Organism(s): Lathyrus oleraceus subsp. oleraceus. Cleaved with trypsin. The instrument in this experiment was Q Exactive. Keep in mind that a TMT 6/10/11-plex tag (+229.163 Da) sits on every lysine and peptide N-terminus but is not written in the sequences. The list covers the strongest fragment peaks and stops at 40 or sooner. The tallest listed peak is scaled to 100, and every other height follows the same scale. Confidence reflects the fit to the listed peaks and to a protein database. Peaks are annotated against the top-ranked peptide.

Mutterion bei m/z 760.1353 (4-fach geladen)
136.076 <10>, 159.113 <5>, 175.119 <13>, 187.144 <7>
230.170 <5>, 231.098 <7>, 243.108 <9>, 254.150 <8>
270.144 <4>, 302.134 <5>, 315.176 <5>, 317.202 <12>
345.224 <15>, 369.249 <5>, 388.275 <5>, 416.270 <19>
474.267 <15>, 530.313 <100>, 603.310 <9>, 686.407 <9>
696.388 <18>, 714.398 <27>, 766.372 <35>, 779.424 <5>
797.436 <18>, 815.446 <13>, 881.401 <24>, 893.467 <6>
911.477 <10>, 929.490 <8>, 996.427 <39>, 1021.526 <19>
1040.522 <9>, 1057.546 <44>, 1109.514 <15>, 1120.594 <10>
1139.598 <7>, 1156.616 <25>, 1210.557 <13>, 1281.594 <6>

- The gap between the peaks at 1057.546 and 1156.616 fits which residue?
  For a gap of 99.070, the match is valine (V), with residue mass 99.068.

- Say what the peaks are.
  - Imm-Y, 136.076
- y1, 175.119
- cleaved tag, 230.170
- int TE, 231.098
- int NQ, 243.108
- int TEA, 302.134
- b1, 317.202
- y3, 345.224
- a2, 388.275
- b2, 416.270
- y4, 474.267
- b3, 530.313
- y5, 603.310
- a5, 686.407
- b5-18, 696.388
- b5, 714.398
- y6, 766.372
- b6-18, 797.436
- b6, 815.446
- y7, 881.401
- b7-18, 911.477
- b7, 929.490
- y8, 996.427
- b8-17, 1040.522
- b8, 1057.546
- y9, 1109.514
- b9-17, 1139.598
- b9, 1156.616
- y10, 1210.557
- y11, 1281.594

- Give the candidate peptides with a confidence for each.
  SVNPSTNQVIASVTEATLDDYEEGLR [secure, 99%]